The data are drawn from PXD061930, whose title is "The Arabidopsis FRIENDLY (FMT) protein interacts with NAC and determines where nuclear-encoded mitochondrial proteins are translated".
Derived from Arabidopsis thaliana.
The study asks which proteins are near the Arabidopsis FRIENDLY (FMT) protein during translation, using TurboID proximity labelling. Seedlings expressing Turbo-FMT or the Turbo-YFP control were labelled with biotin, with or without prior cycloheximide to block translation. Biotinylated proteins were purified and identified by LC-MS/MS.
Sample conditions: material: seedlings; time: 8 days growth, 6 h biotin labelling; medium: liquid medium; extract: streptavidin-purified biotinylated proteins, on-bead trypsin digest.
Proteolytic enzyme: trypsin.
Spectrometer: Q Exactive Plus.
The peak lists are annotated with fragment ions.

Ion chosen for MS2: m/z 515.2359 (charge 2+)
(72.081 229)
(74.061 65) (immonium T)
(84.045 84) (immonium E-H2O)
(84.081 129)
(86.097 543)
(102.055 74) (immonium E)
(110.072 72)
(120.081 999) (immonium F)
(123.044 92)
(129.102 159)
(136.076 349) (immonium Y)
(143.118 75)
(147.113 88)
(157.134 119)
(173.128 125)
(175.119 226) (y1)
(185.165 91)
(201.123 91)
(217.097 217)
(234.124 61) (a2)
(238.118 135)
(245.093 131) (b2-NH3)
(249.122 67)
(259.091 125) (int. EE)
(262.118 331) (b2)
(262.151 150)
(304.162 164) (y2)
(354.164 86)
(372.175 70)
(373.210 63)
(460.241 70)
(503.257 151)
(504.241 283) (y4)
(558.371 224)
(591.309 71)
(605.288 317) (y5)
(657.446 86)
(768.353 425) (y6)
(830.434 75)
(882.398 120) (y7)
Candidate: FNYTAEER
Est. probability: 0.99
Alternatives: none
Modified residues: none
Chemical formula: C45H64N12O16
Theoretical neutral mass: 1028.4563 Da
Share of listed intensity explained: 53%
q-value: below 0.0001
Precursor neutral mass: 1028.457 Da
Residues the ladder does not order: A5-E6